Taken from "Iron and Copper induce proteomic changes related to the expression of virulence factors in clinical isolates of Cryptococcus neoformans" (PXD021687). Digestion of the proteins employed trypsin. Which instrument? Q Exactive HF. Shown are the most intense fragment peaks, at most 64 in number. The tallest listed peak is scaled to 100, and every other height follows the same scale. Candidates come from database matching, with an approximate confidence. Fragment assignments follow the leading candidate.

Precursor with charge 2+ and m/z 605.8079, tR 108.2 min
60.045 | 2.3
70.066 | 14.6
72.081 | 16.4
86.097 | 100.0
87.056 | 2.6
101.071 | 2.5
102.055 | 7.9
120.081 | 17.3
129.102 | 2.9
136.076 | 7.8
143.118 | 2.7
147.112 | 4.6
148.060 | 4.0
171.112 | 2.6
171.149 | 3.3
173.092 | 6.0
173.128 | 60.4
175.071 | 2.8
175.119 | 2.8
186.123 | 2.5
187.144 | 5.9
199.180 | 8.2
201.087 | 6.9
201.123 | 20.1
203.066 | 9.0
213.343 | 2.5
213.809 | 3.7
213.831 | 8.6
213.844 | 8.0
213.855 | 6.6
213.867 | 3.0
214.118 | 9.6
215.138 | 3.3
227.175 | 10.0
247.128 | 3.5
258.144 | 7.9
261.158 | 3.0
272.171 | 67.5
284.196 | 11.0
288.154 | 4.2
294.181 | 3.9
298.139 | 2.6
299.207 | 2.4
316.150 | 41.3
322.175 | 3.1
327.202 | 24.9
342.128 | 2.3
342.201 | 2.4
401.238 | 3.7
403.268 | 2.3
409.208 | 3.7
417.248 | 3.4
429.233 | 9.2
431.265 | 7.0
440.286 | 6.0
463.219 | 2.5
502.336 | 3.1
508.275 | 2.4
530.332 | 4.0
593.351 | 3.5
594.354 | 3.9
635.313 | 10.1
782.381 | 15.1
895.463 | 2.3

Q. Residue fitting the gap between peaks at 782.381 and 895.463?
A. A difference of 113.082 is observed; it matches leucine or isoleucine (L/I), residue mass 113.084.

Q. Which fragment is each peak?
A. y1 at 175.119, y2 at 272.171, y5 at 635.313, y6 at 782.381, y7 at 895.463, b2 at 203.066, b3 at 316.150, b4 at 429.233, b3-H2O at 298.139, a1 at 60.045, a2 at 175.071, a3 at 288.154, a4 at 401.238, int. LL-CO at 199.180, int. LL at 227.175, int. LF at 261.158, int. DLL at 342.201, P immonium at 70.066, L/I immonium at 86.097, F immonium at 120.081

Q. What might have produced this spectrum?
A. SDLLFTFDPR
P(correct): 0.99

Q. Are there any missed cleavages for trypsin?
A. No missed sites.

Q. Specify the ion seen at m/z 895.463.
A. You are looking at y7 at m/z 895.463, which corresponds to the last 7 residues (LFTFDPR), charge 1+.

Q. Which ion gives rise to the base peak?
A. mz=86.097; ion=L/I immonium; description=the immonium ion of leucine or isoleucine